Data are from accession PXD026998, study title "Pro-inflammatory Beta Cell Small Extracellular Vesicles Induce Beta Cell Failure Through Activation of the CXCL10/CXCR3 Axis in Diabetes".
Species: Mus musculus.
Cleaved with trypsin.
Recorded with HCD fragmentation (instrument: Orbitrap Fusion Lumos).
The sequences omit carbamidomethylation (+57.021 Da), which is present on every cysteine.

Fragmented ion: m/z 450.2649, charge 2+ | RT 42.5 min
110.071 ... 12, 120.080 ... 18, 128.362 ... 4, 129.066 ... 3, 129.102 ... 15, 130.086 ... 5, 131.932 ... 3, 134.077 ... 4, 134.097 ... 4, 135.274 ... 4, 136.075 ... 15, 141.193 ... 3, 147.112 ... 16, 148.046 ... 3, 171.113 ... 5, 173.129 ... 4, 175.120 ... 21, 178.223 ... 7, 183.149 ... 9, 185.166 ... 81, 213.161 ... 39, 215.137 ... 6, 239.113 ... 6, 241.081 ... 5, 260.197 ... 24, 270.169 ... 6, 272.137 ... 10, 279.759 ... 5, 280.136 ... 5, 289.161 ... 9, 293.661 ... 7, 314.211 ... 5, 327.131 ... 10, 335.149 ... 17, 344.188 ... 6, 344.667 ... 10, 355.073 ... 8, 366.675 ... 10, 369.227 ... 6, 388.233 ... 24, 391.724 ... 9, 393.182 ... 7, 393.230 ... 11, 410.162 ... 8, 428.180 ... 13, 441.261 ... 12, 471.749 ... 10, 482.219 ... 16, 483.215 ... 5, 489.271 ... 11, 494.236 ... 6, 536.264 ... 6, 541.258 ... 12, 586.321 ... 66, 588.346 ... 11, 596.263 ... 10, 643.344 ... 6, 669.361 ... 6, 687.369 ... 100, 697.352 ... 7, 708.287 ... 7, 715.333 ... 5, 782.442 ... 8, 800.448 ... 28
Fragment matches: {"y1": 147.112, "y2": 260.197, "y4": 489.271, "y5": 586.321, "y5(2+)": 293.661, "y6": 687.369, "y6(2+)": 344.188, "y7": 800.448, "b2": 213.161, "b3": 314.211, "y1-H2O": 129.102, "y1-NH3": 130.086, "y6-H2O": 669.361, "y7-H2O": 782.442, "y7-H2O(2+)": 391.724, "a2": 185.166, "precursor-H2O(2+)": 441.261, "internal PND": 327.131, "internal TPND": 428.180}
Shortlist:
- VLTPNDLK: 99%
Molecular formula: C40H70N10O13; Calculated monoisotopic mass: 898.5124 Da; Protein: Carbohydrate sulfotransferase 11 (Chst11, Q9JME2); Protein's organism: Mus musculus